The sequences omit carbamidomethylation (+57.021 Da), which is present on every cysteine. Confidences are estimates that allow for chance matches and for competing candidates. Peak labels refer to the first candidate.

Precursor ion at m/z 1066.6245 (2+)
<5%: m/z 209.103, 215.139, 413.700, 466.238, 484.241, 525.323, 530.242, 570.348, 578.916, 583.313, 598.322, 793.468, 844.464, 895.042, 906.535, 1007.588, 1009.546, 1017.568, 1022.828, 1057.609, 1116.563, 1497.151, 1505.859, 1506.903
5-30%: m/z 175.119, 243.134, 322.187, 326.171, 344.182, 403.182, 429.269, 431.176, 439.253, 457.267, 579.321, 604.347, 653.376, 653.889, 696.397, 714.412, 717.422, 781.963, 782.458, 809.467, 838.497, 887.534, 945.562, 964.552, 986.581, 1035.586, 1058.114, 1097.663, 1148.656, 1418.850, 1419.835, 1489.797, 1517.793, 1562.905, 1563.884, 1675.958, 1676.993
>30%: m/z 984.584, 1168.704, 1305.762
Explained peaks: 175.119 y1 +R | 604.347 y5 | 717.422 y6 +I | 887.534 y8 +GL | 984.584 y9 +P | 1097.663 y10 +L | 1168.704 y11 +A | 1305.762 y12 +H | 653.376 y12 2+ | 1418.850 y13 +I | 1505.859 y14 +S | 1562.905 y15 +G | 781.963 y15 2+ | 1675.958 y16 +I | 838.497 y16 2+ | 895.042 y17 2+ +L | 945.562 y18 2+ +T | 243.134 b2 +LE | 344.182 b3 +T | 457.267 b4 +L | 570.348 b5 +I | 714.412 b7 +GS | 964.552 b9 +IH | 1035.586 b10 +A | 1148.656 b11 +L | 326.171 b3-H2O | 439.253 b4-H2O | 696.397 b7-H2O | 809.467 b8-H2O | 1017.568 b10-H2O | 215.139 a2 | 429.269 a4 | 1007.588 a10 | 1057.609 precursor-H2O 2+ | 1058.114 precursor-NH3 2+ | 209.103 internal HA | 322.187 internal IHA | 782.458 y15 2+ isotope
Leading candidate: LETLIGSIHALPGLISQTIR (99%)
PTMs: none; Precursor error: -1.0 ppm; Intensity explained: 76%; Backbone bonds with an ion: 14 of 19

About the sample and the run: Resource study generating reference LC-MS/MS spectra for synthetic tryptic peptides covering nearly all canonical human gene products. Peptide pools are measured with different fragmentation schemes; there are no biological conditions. Conditions of this sample: run type: standard. The peptide ions were fragmented by HCD. Material: synthetic peptides.